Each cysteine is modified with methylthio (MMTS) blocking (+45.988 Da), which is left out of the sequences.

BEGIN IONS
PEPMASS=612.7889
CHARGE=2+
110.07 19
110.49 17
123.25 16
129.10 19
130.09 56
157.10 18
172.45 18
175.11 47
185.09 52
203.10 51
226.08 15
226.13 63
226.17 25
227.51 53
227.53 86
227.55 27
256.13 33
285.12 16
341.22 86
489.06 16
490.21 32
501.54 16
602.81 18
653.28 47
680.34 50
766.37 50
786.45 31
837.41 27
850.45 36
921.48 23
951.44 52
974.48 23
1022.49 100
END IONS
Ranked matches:
#1 TTANAIYCPPK: 0.99
Mods: only the fixed ones
Elemental formula: C53H85N13O16S2
Calculated mass: 1223.5679 Da
Bond coverage: 7 of 10
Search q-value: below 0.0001
Protein: 26S proteasome non-ATPase regulatory subunit 11 (PSMD11, O00231)
Position in protein: 195-205
Taxon: Homo sapiens
Observed mass: 1223.563 Da
Residues whose order the peaks leave open: P9-K11
Fragment ions:
y1-H2O	129.10
y1-NH3	130.09
a2	175.11
b2-H2O	185.09
b2	203.10
b3-H2O	256.13
y3	341.22
y4	490.21
y5	653.28
y6	766.37
y7	837.41
y8	951.44
y9	1022.49

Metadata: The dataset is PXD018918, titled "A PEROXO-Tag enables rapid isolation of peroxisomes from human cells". Source organism: Homo sapiens. Digestion: trypsin. Data were collected on Q Exactive HF-X.